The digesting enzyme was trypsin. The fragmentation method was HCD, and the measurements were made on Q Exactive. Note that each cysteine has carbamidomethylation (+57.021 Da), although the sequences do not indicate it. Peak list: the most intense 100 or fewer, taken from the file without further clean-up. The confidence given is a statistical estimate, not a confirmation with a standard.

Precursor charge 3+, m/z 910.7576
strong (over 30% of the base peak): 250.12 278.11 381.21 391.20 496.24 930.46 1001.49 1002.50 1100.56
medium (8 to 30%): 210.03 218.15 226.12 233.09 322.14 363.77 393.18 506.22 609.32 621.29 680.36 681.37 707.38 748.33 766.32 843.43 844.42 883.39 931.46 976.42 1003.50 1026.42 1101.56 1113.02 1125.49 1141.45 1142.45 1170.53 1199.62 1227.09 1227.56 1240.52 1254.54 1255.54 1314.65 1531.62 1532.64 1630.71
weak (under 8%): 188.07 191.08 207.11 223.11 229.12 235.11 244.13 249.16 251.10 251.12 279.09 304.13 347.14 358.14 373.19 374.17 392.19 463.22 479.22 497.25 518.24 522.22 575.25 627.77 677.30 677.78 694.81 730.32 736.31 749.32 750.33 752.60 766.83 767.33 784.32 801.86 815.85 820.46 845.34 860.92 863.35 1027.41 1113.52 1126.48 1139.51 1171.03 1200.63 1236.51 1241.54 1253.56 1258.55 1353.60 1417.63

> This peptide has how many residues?
The peptide is 24 residues long.

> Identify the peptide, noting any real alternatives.
NYIN[Deamidated]GGQFDKDYDVVASYAIDYAK
Conf.: very strong
Other contenders: none found

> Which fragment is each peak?
ion	m/z
internal YA-CO	207.11
y2	218.15
internal SY-CO	223.11
internal IN[Deamidated]	229.12
internal SY-H2O	233.09
internal YA	235.11
internal DK	244.13
a2	250.12
internal SY	251.10
a2 13C	251.12
b2	278.11
internal ASY-H2O	304.13
internal ASY	322.14
internal N[Deamidated]GGQ	358.14
b3-H2O	373.19
b3-NH3	374.17
y3	381.21
b3	391.20
internal ASYA	393.18
internal YAID	463.22
y4	496.24
y4 13C	497.25
b4	506.22
internal DKDY	522.22
y5	609.32
y6	680.36
y6 13C	681.37
b7-H2O	730.32
b7	748.33
b13²⁺	766.32
b13²⁺ 13C	766.83
b13²⁺ 13C2	767.33
b14²⁺	815.85
y7	843.43
y15²⁺	860.92
y8	930.46
y8 13C	931.46
y9	1001.49
y9 13C	1002.50
y9 13C2	1003.50
y10	1100.56
y10 13C	1101.56
y20²⁺	1113.02
y20²⁺ 13C	1113.52
y21²⁺	1170.53
y21²⁺ 13C	1171.03
y11	1199.62
y11 13C	1200.63
y22²⁺	1227.09
b11-NH3	1236.51
b11	1253.56
y12	1314.65
b13	1531.62
b14	1630.71

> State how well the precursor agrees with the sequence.
Expected m/z 910.7572; deviation +0.5 ppm.

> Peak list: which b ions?
b2, b3, b4, b7, b11, b13 and b14.